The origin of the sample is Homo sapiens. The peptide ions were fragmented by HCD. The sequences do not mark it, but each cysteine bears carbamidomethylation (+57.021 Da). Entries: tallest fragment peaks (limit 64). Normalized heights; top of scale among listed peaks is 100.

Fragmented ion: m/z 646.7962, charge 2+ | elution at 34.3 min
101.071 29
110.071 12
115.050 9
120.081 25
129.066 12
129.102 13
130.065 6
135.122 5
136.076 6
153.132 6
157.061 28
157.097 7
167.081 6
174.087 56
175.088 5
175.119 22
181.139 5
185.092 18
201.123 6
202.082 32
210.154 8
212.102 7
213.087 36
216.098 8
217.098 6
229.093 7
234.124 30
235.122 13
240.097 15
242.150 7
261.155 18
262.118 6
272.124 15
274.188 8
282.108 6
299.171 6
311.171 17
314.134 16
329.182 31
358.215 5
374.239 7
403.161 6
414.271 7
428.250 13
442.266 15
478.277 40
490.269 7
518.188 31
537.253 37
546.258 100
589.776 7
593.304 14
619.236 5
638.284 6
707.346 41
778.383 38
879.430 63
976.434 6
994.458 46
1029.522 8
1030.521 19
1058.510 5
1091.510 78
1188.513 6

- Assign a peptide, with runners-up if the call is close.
  NSPDTANDGFVR - 99%

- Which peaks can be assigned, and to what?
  [(175.119, "y1"), (274.188, "y2"), (478.277, "y4"), (593.304, "y5"), (707.346, "y6"), (778.383, "y7"), (879.430, "y8"), (994.458, "y9"), (1091.510, "y10"), (546.258, "y10²⁺"), (589.776, "y11²⁺"), (202.082, "b2"), (537.253, "y10-H2O²⁺"), (282.108, "b3-NH3"), (174.087, "a2"), (638.284, "p-NH3²⁺"), (157.097, "int. SP-CO"), (167.081, "int. SP-H2O"), (185.092, "int. SP"), (213.087, "int. PD"), (314.134, "int. PDT"), (120.081, "F immonium")]

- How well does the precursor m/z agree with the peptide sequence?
  The theoretical value, m/z 646.7969, yields a relative error of -1.1 ppm.

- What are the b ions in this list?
  b2.

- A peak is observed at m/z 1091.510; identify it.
  mz=1091.510; ion=y10; description=the last 10 residues (PDTANDGFVR), charge 1+